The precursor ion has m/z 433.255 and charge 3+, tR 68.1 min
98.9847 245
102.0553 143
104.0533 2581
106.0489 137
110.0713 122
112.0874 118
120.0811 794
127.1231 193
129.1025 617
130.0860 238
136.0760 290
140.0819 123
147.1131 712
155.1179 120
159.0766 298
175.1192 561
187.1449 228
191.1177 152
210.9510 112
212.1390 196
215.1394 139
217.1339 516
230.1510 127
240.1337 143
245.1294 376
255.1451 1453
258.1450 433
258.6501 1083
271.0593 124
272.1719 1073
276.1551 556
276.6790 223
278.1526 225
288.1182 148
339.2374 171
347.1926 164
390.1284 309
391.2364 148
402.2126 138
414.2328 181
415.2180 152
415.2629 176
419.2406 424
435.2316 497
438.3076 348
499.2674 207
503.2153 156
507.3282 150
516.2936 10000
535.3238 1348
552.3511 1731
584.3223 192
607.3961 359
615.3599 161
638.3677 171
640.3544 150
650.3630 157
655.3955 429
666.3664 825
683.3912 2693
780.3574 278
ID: (+26)-KLAVNMVPFPR
Estimated confidence: 0.75
Could also be: none of these (0.25)
Precursor neutral mass: 1296.743 Da
Identified fragments:
m/z 104.05: M immonium
m/z 112.09: R-NH3 immonium
m/z 120.08: F immonium
m/z 127.12: a1
m/z 155.12: b1
m/z 175.12: y1
m/z 217.13: int. PF-CO
m/z 245.13: int. PF
m/z 255.15: y2-NH3
m/z 258.65: y4^2
m/z 272.17: y2
m/z 276.68: b5^2
m/z 339.24: b3
m/z 402.21: y3-NH3
m/z 419.24: y3
m/z 438.31: b4
m/z 499.27: y4-NH3
m/z 516.29: y4
m/z 535.32: b5-NH3
m/z 552.35: b5
m/z 615.36: y5
m/z 655.40: a6
m/z 666.37: b6-NH3
m/z 683.39: b6

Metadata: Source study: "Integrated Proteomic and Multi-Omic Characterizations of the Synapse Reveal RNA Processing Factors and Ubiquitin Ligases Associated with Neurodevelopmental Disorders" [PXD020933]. Species in the dataset: Homo sapiens and Mus musculus. Sample conditions: strain: hiPSC-derived induced neurons; material: induced neurons; time: 3 weeks; extract: postsynaptic density fraction. Protein cleavage by trypsin. Acquisition details: instrument Q Exactive, fragmentation HCD.